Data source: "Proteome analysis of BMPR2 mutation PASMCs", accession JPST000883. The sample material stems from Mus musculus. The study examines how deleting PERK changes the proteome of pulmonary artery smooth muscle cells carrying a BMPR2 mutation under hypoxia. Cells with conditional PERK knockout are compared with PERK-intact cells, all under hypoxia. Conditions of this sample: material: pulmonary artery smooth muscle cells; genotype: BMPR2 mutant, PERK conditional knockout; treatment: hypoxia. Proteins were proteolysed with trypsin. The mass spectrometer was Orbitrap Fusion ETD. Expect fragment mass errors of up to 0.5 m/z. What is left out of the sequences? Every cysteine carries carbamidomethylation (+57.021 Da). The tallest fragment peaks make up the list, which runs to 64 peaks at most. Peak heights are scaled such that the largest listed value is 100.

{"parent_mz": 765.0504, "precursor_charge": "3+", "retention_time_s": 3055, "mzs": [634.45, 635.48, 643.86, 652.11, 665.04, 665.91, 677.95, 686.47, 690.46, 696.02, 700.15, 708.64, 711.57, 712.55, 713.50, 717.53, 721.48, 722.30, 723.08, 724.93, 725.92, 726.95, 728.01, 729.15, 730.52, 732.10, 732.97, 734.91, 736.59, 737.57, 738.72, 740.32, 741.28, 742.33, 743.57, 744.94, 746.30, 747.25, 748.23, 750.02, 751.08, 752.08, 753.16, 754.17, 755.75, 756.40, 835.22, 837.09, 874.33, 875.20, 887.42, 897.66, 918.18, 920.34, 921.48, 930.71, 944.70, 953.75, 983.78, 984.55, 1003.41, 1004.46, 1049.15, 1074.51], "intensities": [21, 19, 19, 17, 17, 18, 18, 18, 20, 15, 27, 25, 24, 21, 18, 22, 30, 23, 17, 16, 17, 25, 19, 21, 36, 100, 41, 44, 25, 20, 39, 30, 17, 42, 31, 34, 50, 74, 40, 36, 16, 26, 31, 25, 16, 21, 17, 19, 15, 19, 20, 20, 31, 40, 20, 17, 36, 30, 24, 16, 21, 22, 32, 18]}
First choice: VPMMSSVKYPVAQFDDHTLK - near certain, 99%
Modifications: none
Molecular formula: C103H161N25O30S2
Calculated mass: 2292.1283 Da
Cleavages seen: 6 of 19
Order not fixed by the main ion series: V1-P2, S5-K8, Y9-V11, Q13-K20
Marked peaks: 717.53 (y12^2) | 918.18 (y16^2) | 983.78 (y17^2) | 1003.41 (y8) | 1049.15 (y18^2) | 1074.51 (y9)